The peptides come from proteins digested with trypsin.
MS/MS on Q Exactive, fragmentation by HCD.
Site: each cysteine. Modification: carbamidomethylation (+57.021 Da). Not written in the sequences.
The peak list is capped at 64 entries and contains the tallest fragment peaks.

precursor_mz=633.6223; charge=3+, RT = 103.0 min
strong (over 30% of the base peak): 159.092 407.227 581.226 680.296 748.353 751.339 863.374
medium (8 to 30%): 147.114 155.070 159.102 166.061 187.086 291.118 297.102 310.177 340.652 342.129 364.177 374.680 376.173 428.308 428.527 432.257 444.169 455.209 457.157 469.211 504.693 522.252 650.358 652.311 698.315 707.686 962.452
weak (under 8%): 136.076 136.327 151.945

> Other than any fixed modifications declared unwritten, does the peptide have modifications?
Yes, specifically formylation on the N-terminus.

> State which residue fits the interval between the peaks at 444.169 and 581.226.
Subtraction gives 137.057, which matches the residue mass of histidine (H) (137.059).

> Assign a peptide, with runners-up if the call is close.
[+27.9949]-HMFHVAWVDPEDPYK
Chance of being right: 0.90

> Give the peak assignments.
| m/z | ion |
|---|---|
| 136.076 | Y immonium |
| 147.114 | y1 |
| 159.092 | W immonium |
| 166.061 | b1 |
| 291.118 | b4^2 |
| 297.102 | b2 |
| 310.177 | y2 |
| 340.652 | b5^2 |
| 342.129 | internal-DPE |
| 374.680 | y6^2 |
| 376.173 | b6^2 |
| 407.227 | y3 |
| 444.169 | b3 |
| 457.157 | internal-DPED |
| 469.211 | b7^2 |
| 522.252 | y4 |
| 581.226 | b4 |
| 680.296 | b5 |
| 748.353 | y6 |
| 751.339 | b6 |
| 863.374 | y7 |
| 962.452 | y8 |

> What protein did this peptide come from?
Acetyl-CoA carboxylase 1 (ACACA, Q13085), residues 1732 to 1746.

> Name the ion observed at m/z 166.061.
You are looking at b1 at m/z 166.061, which corresponds to the first residue (H), charge 1+.

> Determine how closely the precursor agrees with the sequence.
The deviation from the calculated m/z of 633.6225 is -0.4 ppm.

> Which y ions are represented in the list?
y1, y2, y3, y4, y6, y7 and y8.